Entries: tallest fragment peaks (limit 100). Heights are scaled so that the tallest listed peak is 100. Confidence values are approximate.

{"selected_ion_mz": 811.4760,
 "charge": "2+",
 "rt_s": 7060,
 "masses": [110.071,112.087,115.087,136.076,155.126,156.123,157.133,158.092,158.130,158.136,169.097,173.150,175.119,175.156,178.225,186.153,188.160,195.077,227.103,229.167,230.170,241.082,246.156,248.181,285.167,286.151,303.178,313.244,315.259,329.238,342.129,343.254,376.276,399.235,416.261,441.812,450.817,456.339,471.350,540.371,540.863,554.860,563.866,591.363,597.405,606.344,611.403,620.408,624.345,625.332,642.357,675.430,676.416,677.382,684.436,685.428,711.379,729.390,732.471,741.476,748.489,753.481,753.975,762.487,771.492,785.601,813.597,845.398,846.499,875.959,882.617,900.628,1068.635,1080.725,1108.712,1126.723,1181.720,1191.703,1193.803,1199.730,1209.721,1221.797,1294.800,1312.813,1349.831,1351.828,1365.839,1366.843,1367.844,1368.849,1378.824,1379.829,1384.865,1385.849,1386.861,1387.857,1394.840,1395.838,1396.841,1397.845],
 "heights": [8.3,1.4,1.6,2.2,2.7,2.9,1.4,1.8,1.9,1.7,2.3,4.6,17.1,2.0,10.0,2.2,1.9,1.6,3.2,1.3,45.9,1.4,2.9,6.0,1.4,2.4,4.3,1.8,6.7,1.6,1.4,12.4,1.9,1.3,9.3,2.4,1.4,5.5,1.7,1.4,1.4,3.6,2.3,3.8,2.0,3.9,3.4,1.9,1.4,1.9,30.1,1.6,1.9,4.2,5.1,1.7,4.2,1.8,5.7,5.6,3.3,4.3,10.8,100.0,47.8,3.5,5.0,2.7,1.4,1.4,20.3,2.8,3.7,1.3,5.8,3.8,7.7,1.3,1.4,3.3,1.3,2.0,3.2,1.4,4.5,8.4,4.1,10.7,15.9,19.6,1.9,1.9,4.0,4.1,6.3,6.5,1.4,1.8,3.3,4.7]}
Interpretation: (+229.16)-ILK(+229.16)S(+79.97)PEIQR (confident, 99%)
Molecular formula: C64[13C]8H127N16[15N]2O21P; Bond coverage: 7 of 8; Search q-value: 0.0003; Residues whose order the peaks leave open: P5-E6
What each peak is: 112.087 = immonium R-NH3, 158.092 = y1-NH3+, 175.119 = y1+, 227.103 = int. PE, 230.170 = whole tag, 285.167 = y2-H2O+, 286.151 = y2-NH3+, 303.178 = y2+, 315.259 = a1+, 343.254 = b1+, 399.235 = y3-NH3+, 416.261 = y3+, 441.812 = b4-H3PO4++, 456.339 = b2+, 471.350 = int. LK(+229.16), 554.860 = b6-H3PO4++, 591.363 = y8-H3PO4++, 611.403 = b7-H3PO4++, 624.345 = y5-H2O+, 625.332 = y5-NH3+, 642.357 = y5+, 675.430 = b8-H3PO4++, 711.379 = y6-H3PO4+, 762.487 = prec-H3PO4++, 785.601 = a3+, 813.597 = b3+, 882.617 = b4-H3PO4+, 1068.635 = y7-H3PO4+, 1108.712 = b6-H3PO4+, 1181.720 = y8-H3PO4+, 1221.797 = b7-H3PO4+

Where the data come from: The sample comes from Mus musculus. The proteins were cleaved with trypsin. Mass spectrometer Orbitrap Fusion Lumos, fragmentation HCD.